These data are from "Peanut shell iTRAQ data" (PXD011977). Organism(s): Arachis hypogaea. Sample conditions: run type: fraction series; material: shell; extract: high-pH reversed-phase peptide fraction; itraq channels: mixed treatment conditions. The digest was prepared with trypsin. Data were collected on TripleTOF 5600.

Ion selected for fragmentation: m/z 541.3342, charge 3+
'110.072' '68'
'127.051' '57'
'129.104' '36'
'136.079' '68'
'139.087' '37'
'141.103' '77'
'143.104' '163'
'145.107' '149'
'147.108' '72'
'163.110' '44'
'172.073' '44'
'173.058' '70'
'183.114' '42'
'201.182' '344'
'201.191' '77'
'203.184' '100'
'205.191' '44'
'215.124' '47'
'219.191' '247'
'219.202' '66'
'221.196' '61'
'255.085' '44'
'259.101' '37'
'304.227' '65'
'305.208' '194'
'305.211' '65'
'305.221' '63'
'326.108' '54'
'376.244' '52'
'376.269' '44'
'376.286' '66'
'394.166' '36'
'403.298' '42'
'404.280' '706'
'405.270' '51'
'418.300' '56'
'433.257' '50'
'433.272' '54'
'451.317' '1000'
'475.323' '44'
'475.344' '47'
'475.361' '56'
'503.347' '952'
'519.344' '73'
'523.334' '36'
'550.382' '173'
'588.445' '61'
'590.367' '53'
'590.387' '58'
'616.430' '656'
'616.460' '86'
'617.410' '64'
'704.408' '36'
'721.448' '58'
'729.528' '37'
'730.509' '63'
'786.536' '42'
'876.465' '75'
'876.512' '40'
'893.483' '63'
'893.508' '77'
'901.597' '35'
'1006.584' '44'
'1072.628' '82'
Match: (+304.21)-VVILGDGNVK(+304.21) (confident, 99%)
Modified residues: an iTRAQ 8-plex tag on the N-terminus and an iTRAQ 8-plex tag on K10; Theoretical neutral mass: 1621.0024 Da; Mass error: -13.3 ppm; Intensity explained: 55%; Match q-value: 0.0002; Residues whose order the peaks leave open: G7-N8
Explained peaks:
y1 451.317
y2 550.382
y4 721.448
y6 893.508
y7 1006.584
b1 404.280
b2 503.347
b3 616.430
b5 786.536
b8 1072.628
y6-17 876.465
a1 376.286
a2 475.361
a3 588.445
internal GN 172.073
intact tag 305.211